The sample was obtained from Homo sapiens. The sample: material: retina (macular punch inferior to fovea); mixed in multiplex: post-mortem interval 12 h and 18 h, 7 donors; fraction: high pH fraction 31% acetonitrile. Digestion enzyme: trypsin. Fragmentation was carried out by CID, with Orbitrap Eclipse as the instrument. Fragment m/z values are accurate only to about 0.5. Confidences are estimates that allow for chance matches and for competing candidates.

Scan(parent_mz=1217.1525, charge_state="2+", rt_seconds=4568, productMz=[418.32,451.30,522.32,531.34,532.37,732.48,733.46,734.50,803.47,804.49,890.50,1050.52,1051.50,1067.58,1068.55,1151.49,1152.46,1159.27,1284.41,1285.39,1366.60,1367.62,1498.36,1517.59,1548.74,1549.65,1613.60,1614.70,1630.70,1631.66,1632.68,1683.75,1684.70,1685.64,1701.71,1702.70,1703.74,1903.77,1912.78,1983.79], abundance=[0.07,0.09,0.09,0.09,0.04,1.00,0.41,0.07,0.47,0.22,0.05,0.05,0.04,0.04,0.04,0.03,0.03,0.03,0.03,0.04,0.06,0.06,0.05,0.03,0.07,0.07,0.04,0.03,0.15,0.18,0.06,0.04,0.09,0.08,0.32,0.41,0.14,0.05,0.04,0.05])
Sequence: (tmtpro)-IISNASC(cam)TTNC(triox)LAPLAK(tmtpro) (high)
PTMs: a TMTpro tag on the N-terminus, carbamidomethylation on C7, trioxidation on C11 and a TMTpro tag on K17
Chemical formula: C90[13C]14H179N23[15N]4O34S2
Error: +0.2 ppm
Organism: Homo sapiens
Precursor neutral mass: 2432.290 Da
Stretches of unproven order: S3-S6, C7-T8, T9-N10, L12-A13, P14-L15
Assigned peaks: y(4)+ = 732.48, y(5)+ or b(5)+ = 803.47, y(4)+ isotope = 733.46, y(13)+ or b(13)+ = 1701.71, b(12)+ or y(12)+ = 1630.70, b(13)-NH3+ or y(13)-NH3+ = 1684.70, y(1)+ = 451.30, b(2)+ = 531.34, y(2)+ = 522.32, b(1)+ = 418.32, b(6)+ = 890.50, y(7)+ = 1067.58, b(2)+ isotope = 532.37, y(7)+ isotope = 1068.55, b(8)+ = 1151.49, b(11)+ = 1517.59